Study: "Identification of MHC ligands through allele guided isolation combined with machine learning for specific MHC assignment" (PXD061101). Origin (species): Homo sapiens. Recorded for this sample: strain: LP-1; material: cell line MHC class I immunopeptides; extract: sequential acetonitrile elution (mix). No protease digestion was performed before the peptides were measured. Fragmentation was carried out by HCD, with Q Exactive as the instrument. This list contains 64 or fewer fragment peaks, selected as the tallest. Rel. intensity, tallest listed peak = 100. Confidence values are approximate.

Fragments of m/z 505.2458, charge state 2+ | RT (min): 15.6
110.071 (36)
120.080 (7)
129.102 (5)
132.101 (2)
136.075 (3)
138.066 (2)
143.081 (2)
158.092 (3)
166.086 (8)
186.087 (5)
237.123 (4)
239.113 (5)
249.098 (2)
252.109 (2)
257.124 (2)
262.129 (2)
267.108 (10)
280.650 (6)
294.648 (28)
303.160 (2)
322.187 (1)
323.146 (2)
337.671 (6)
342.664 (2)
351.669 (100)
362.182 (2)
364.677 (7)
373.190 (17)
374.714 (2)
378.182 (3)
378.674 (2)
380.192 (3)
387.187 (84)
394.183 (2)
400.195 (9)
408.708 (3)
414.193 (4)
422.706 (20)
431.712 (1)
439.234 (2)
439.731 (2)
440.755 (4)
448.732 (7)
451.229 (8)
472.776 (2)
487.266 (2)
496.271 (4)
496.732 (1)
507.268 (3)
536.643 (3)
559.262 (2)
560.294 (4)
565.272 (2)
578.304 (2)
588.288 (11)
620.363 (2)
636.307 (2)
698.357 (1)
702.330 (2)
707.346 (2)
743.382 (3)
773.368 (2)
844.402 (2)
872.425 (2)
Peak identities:
m/z 166.09: y1 +F
m/z 237.12: y2 +A
m/z 559.26: y5 +HNA
m/z 743.38: y7 +IA
m/z 872.43: y8 +E
m/z 267.11: b2 +HE
m/z 380.19: b3 +I
m/z 451.23: b4 +A
m/z 588.29: b5 +H
m/z 294.65: b5^2
m/z 702.33: b6 +N
m/z 351.67: b6^2
m/z 773.37: b7 +A
m/z 387.19: b7^2
m/z 844.40: b8 +A
m/z 422.71: b8^2
m/z 249.10: b2-18
m/z 362.18: b3-18
m/z 342.66: b6-18^2
m/z 378.18: b7-18^2
m/z 378.67: b7-17^2
m/z 414.19: b8-17^2
m/z 239.11: a2
m/z 560.29: a5
m/z 496.73: precursor-17^2
m/z 143.08: int(AA)
m/z 158.09: int(NA-28)
m/z 186.09: int(NA)
m/z 252.11: int(HN)
m/z 257.12: int(NAA)
m/z 322.19: int(IAH)
m/z 323.15: int(AHN)
m/z 394.18: int(AHNA)
m/z 110.07: immonium H
m/z 120.08: immonium F
Candidate: HEIAHNAAF - 0.99
Calculated monoisotopic mass: 1008.4777 Da
Matched intensity: 78%
Bond coverage: 8 of 8
Measured neutral mass: 1008.477 Da
Residues the ladder does not order: none